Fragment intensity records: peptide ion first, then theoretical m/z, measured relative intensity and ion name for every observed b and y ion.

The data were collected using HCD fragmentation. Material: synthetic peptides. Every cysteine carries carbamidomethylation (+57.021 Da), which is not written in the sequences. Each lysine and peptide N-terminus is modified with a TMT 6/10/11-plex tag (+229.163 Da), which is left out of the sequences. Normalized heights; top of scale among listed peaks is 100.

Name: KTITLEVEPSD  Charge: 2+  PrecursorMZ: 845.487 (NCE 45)
134.045 = 18 = y1
221.077 = 88 = y2
318.130 = 80 = y3
508.349 = 90 = b5 2+
572.871 = 100 = b6 2+
587.428 = 82 = b1
688.476 = 57 = b2
801.560 = 39 = b3
902.608 = 55 = b4
1015.692 = 27 = b5
1144.734 = 35 = b6

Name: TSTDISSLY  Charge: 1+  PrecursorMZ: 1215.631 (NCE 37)
331.218 = 10 = b1
418.250 = 7 = b2
519.298 = 6 = b3
634.325 = 100 = b4
747.409 = 15 = b5
834.441 = 15 = b6
921.473 = 10 = b7
1034.557 = 2 = b8

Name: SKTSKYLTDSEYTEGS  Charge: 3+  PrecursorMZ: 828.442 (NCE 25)
106.050 = 14 = y1
163.071 = 14 = y2
292.114 = 29 = y3
393.162 = 43 = y4
556.225 = 21 = y5
610.403 = 7 = b5 2+
691.934 = 14 = b6 2+
748.476 = 36 = b7 2+
772.300 = 21 = y7
799.000 = 29 = b8 2+
856.513 = 100 = b9 2+
900.030 = 14 = b10 2+
964.551 = 79 = b11 2+
1046.083 = 100 = b12 2+
1096.606 = 64 = b13 2+
1161.128 = 29 = b14 2+

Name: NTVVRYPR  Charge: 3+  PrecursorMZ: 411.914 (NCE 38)
175.119 = 42 = y1
272.172 = 26 = y2
296.172 = 3 = y4 2+
344.213 = 29 = b1
345.706 = 3 = y5 2+
395.240 = 6 = y6 2+
400.253 = 33 = b5 2+
435.235 = 30 = y3
445.261 = 100 = b2
445.764 = 8 = y7 2+
481.785 = 8 = b6 2+
530.311 = 7 = b7 2+
544.329 = 35 = b3
591.336 = 2 = y4
643.398 = 6 = b4

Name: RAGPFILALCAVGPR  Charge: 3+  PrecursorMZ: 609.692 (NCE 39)
175.119 = 29 = y1
193.639 = 5 = b1 2+
257.669 = 7 = b3 2+
272.172 = 7 = y2
306.195 = 10 = b4 2+
329.193 = 26 = y3
330.168 = 2 = y6 2+
379.729 = 74 = b5 2+
386.271 = 4 = b1
386.710 = 2 = y7 2+
428.262 = 31 = y4
436.271 = 88 = b6 2+
492.813 = 100 = b7 2+
499.299 = 42 = y5
514.330 = 17 = b3
528.332 = 91 = b8 2+
535.313 = 2 = y10 2+
584.874 = 25 = b9 2+
611.383 = 3 = b4
659.329 = 79 = y6
664.889 = 24 = b10 2+
700.408 = 13 = b11 2+
749.942 = 3 = b12 2+
758.451 = 34 = b5
772.413 = 58 = y7
778.453 = 2 = b13 2+
826.979 = 5 = b14 2+
843.451 = 82 = y8
871.535 = 25 = b6
956.535 = 45 = y9
984.619 = 6 = b7
1055.656 = 9 = b8
1069.619 = 7 = y10

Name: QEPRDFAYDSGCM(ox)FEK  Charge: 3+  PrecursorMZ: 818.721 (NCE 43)
120.081 = 53 = imm. F
358.229 = 64 = b1
370.716 = 11 = b4 2+
376.276 = 83 = y1
428.230 = 39 = b5 2+
487.271 = 100 = b2
501.764 = 5 = b6 2+
505.318 = 50 = y2
537.282 = 11 = b7 2+
584.324 = 3 = b3
618.814 = 7 = b8 2+
652.387 = 35 = y3
676.328 = 67 = b9 2+
719.844 = 5 = b10 2+
740.425 = 2 = b4
748.354 = 10 = b11 2+
828.370 = 12 = b12 2+
855.452 = 6 = b5
1073.558 = 3 = b7
1351.648 = 8 = b9

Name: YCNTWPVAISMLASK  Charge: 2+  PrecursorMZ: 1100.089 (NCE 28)
376.276 = 24 = y1
393.234 = 23 = b1
463.308 = 32 = y2
534.345 = 23 = y3
553.264 = 11 = b2
647.429 = 11 = y4
667.307 = 11 = b3
768.355 = 40 = b4
778.469 = 11 = y5
865.501 = 40 = y6
954.434 = 100 = b5
978.586 = 15 = y7
1049.623 = 20 = y8
1148.691 = 6 = y9
1150.555 = 14 = b7
1221.592 = 12 = b8
1245.744 = 90 = y10
1334.677 = 13 = b9
1431.823 = 10 = y11

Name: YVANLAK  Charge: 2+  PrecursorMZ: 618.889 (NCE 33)
376.276 = 100 = y1
393.234 = 88 = b1
447.313 = 38 = y2
492.302 = 38 = b2
563.339 = 25 = b3
674.440 = 25 = y4
677.382 = 38 = b4
745.477 = 50 = y5
790.466 = 25 = b5
844.545 = 50 = y6
861.503 = 25 = b6

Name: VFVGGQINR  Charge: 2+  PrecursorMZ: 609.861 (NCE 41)
175.119 = 100 = y1
289.162 = 17 = y2
329.239 = 98 = b1
402.246 = 11 = y3
476.307 = 95 = b2
530.305 = 4 = y4
575.375 = 55 = b3
587.326 = 12 = y5
632.397 = 42 = b4
644.347 = 43 = y6
689.418 = 62 = b5
743.416 = 34 = y7
817.477 = 71 = b6
890.484 = 81 = y8
930.561 = 6 = b7